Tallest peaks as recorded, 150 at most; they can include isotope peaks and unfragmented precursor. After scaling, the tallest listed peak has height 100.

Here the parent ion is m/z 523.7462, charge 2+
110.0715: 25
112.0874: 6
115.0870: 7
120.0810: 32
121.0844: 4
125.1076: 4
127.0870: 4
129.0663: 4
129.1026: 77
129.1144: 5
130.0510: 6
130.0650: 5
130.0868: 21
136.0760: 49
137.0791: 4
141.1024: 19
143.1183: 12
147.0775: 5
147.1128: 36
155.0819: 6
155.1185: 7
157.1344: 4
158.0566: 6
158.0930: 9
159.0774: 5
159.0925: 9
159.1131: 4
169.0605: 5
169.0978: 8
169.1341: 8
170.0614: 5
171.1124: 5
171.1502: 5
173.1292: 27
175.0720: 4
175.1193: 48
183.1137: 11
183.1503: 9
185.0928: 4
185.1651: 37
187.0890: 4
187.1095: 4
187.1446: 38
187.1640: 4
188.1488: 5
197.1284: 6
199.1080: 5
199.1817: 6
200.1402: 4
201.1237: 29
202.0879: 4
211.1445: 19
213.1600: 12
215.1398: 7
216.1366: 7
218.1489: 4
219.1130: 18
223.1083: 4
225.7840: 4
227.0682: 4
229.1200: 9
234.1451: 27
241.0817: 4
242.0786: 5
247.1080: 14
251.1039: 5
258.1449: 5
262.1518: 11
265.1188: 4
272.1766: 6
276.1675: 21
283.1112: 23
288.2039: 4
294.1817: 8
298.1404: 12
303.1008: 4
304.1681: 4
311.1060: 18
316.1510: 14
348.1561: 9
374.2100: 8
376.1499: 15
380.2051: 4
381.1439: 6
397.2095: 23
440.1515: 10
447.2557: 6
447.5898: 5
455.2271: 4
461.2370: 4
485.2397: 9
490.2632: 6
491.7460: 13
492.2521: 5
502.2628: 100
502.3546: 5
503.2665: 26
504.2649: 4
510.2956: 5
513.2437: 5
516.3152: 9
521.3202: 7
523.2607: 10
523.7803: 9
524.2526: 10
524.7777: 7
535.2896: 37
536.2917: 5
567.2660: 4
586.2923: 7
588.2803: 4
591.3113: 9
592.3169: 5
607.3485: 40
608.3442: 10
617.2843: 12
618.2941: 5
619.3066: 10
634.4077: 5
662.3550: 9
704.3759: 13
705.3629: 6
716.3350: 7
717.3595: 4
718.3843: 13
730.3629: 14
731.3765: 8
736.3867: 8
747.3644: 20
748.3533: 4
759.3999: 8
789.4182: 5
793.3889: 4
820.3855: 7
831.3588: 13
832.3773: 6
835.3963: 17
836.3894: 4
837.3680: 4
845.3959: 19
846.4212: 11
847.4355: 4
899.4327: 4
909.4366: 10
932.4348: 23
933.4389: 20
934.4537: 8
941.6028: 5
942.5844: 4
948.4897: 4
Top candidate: M[+15.9949]YEPLYSK
Est. probability: 0.99
Also possible: none
Modified residues: oxidation on M1
Chemical formula: C48H71N9O15S
Precursor error: -1.1 ppm
Share of listed intensity explained: 25%
Bonds covered: 6 of 7
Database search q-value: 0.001
Precursor neutral mass: 1045.478 Da
Peak identities:
129.1026,y1-H2O
130.0868,y1-NH3
136.0760,Imm-Y
137.0791,Imm-Y isotope
147.1128,y1
216.1366,y2-H2O
234.1451,y2
247.1080,b2-CH4SO
283.1112,a2
311.1060,b2
376.1499,b3-CH4SO
397.2095,y3
440.1515,b3
491.7460,p-CH4SO++
492.2521,p-CH4SO++ isotope
510.2956,y4
586.2923,b5-CH4SO
607.3485,y5
718.3843,y6-H2O
736.3867,y6
836.3894,b7-CH4SO

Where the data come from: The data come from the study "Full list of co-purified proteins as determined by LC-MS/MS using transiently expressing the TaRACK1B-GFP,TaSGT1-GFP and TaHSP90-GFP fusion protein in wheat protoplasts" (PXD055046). Organism: Triticum aestivum. Enzymatic digestion was performed using trypsin. The experiment used HCD for fragmentation.